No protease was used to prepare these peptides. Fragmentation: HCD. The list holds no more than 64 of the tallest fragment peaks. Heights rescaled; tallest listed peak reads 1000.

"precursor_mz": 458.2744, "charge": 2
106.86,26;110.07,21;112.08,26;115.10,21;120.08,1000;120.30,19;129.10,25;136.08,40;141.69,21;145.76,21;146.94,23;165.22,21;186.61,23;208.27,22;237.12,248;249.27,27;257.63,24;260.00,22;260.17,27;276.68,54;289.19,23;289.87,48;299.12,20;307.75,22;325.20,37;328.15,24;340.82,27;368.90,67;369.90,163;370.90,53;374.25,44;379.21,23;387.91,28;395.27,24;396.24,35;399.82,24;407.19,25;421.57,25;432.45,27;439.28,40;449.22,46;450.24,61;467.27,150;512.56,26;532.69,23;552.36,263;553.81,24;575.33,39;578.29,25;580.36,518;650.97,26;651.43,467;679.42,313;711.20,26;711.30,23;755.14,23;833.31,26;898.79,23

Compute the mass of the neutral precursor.
914.534 Da, i.e. (m/z − 1.00728) × 2.

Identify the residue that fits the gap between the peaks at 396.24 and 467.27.
gap=71.03; residue=alanine (A); residue mass=71.04

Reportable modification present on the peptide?
No, there is none to report.

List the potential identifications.
1. APRAALVFA	0.98

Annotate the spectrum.
F immonium = 120.08, y2 = 237.12, b3 = 325.20, b4-NH3 = 379.21, b4 = 396.24, a5 = 439.28, b5-NH3 = 450.24, b5 = 467.27, a6 = 552.36, b6 = 580.36, a7 = 651.43, b7 = 679.42

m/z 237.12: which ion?
The m/z 237.12 peak is y2, meaning the last 2 residues (FA), charge 1+.

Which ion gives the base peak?
The peak at m/z 120.08 is the ion F immonium, which here means the immonium ion of phenylalanine.

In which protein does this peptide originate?
Transmembrane protein 154 (TMEM154, Q6P9G4), residues 3 to 11.

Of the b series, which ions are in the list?
b3, b4, b5, b6 and b7.